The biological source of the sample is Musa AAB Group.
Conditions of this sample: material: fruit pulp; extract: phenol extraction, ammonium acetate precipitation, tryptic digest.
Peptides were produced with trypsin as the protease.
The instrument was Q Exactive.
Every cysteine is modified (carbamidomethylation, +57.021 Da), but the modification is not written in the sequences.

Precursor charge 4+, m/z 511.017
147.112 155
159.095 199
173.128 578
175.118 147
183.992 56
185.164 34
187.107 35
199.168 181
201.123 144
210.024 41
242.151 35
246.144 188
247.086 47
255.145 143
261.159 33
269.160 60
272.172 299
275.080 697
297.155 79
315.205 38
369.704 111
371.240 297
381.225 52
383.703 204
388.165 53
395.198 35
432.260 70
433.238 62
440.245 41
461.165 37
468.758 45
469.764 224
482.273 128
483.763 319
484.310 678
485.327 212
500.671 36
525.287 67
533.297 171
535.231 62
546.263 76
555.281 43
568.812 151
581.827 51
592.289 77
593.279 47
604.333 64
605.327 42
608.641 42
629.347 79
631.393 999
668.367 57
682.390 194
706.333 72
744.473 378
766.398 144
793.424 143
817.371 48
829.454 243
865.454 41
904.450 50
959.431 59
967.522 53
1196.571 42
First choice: SLLRPDFHVAAQNCWVK
Confidence: confident
Calculated monoisotopic mass: 2040.0363 Da | Bonds covered: 11 of 16 | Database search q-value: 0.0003
Peak identities:
y1 147.11
imm W 159.10
a2 173.13
b2 201.12
int. VAA 242.15
y3 432.26
int. LRPD 482.27
b8^2 483.76
b9^2 533.30
b10^2 568.81
y4 592.29
b11^2 604.33
b12^2 668.37
b6 682.39
y5 706.33
y6-17 817.37
b7 829.45
y8-17 959.43